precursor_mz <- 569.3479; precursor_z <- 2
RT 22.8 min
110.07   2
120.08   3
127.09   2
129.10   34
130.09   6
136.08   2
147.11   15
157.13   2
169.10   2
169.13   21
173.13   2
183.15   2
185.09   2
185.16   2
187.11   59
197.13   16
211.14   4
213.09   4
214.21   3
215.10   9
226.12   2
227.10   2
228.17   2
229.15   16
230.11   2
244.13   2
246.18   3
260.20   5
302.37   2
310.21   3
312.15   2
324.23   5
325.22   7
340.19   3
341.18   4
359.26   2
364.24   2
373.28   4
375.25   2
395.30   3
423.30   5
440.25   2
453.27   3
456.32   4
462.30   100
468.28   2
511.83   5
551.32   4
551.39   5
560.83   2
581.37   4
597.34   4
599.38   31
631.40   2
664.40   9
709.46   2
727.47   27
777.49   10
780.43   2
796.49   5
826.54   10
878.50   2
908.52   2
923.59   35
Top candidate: DVPVKPEILK (confidence 0.99)
PTMs: none | Chemical formula: C53H92N12O15 | Calculated mass: 1136.6805 Da | Mass error: +0.6 ppm | Explained intensity: 78% | Bond coverage: 8 of 9 | Protein's organism: Legionella pneumophila | Observed mass: 1136.681 Da | Termini: one end was not made by the enzyme | Order taken from the database: P6-E7
What each peak is:
110.07   2 = ?
120.08   3 = ?
127.09   2 = ?
129.10   34 = y1-H2O
130.09   6 = y1-NH3
136.08   2 = ?
147.11   15 = y1
157.13   2 = ?
169.10   2 = ?
169.13   21 = internal VP-CO
173.13   2 = ?
183.15   2 = ?
185.09   2 = ?
185.16   2 = ?
187.11   59 = a2
197.13   16 = internal VP
211.14   4 = ?
213.09   4 = ?
214.21   3 = ?
215.10   9 = b2
226.12   2 = ?
227.10   2 = internal PE
228.17   2 = internal VK
229.15   16 = ?
230.11   2 = ?
244.13   2 = ?
246.18   3 = ?
260.20   5 = y2
302.37   2 = ?
310.21   3 = ?
312.15   2 = b3
324.23   5 = ?
325.22   7 = internal PVK
340.19   3 = internal PEI
341.18   4 = ?
359.26   2 = ?
364.24   2 = y6 2+
373.28   4 = y3
375.25   2 = ?
395.30   3 = ?
423.30   5 = ?
440.25   2 = ?
453.27   3 = internal PEIL
456.32   4 = ?
462.30   100 = y8 2+
468.28   2 = internal KPEI
511.83   5 = y9 2+
551.32   4 = internal PVKPE
551.39   5 = ?
560.83   2 = prec-NH3 2+
581.37   4 = y5-H2O
597.34   4 = ?
599.38   31 = y5
631.40   2 = ?
664.40   9 = internal PVKPEI
709.46   2 = y6-H2O
727.47   27 = y6
777.49   10 = ?
780.43   2 = ?
796.49   5 = ?
826.54   10 = y7
878.50   2 = b8
908.52   2 = ?
923.59   35 = y8

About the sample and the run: This one is from Legionella pneumophila. Digestion of the proteins employed trypsin. Note that the data were acquired on Q Exactive with HCD fragmentation.